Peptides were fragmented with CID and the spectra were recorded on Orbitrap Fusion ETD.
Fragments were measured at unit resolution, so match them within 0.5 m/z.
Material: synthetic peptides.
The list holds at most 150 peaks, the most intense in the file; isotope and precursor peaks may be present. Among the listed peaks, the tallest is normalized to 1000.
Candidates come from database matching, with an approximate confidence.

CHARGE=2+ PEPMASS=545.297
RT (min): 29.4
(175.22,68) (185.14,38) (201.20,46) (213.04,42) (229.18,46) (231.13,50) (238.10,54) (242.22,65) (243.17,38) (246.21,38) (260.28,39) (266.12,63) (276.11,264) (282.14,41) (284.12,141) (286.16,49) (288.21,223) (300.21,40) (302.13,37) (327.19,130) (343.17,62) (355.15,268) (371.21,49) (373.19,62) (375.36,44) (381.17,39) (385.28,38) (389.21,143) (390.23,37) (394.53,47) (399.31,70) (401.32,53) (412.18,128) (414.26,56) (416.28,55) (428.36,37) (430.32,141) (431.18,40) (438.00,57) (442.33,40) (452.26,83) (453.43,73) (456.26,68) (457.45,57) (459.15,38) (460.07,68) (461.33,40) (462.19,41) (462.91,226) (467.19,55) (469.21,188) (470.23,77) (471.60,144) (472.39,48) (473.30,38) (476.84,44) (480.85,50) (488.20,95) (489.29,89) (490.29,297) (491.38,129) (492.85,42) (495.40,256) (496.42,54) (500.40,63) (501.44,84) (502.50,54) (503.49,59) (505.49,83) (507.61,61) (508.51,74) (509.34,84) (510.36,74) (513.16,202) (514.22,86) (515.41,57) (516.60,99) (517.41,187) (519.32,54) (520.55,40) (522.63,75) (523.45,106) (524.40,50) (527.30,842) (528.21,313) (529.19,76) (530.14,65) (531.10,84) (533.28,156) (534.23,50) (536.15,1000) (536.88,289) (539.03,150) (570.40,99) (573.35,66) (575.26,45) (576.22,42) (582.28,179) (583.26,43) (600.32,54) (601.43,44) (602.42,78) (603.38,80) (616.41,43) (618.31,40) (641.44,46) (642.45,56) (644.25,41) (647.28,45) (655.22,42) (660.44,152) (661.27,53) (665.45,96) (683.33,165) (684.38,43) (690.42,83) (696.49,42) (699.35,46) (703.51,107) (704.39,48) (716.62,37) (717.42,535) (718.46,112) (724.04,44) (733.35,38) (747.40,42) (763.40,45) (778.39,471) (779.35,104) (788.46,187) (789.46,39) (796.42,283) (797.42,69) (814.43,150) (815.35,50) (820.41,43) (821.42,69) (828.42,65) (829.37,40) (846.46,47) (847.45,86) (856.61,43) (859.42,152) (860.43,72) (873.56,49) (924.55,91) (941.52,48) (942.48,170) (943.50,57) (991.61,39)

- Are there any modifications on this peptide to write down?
  No modification to report.

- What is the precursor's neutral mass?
  That works out to 1088.579 Da: (m/z − 1.00728) × 2.

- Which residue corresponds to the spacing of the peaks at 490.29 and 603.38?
  The match is leucine or isoleucine (L/I): gap 113.09, residue mass 113.08.

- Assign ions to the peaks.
  276.11 y2 +KE; 389.21 y3 +L; 490.29 y4 +T; 603.38 y5 +L; 660.44 y6 +G; 717.42 y7 +G; 788.46 y8 +A; 859.42 y9 +A; 231.13 b2 +ET; 302.13 b3 +A; 373.19 b4 +A; 600.32 b7 +GGL; 814.43 b9 +TL; 942.48 b10 +K; 371.21 y3-H2O; 213.04 b2-H2O; 284.12 b3-H2O; 355.15 b4-H2O; 412.18 b5-H2O; 469.21 b6-H2O; 582.28 b7-H2O; 683.33 b8-H2O; 796.42 b9-H2O; 924.55 b10-H2O; 430.32 y9++ or b5; 536.15 prec-H2O++; 390.23 y3 iso1; 470.23 b6-H2O iso1; 491.38 y4 iso1; 583.26 b7-H2O iso1; 661.27 y6 iso1; 684.38 b8-H2O iso1; 718.46 y7 iso1; 789.46 y8 iso1; 797.42 b9-H2O iso1; 815.35 b9 iso1; 860.43 y9 iso1

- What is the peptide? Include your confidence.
  ETAAGGLTLKE, confident

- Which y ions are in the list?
  y2, y3, y4, y5, y6, y7, y8 and y9.

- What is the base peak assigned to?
  m/z 536.15 = prec-H2O++; the whole peptide after loss of water.

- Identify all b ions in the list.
  b2, b3, b4, b7, b9 and b10.

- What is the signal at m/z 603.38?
  The ion y5 accounts for m/z 603.38: the last 5 residues (LTLKE), charge 1+.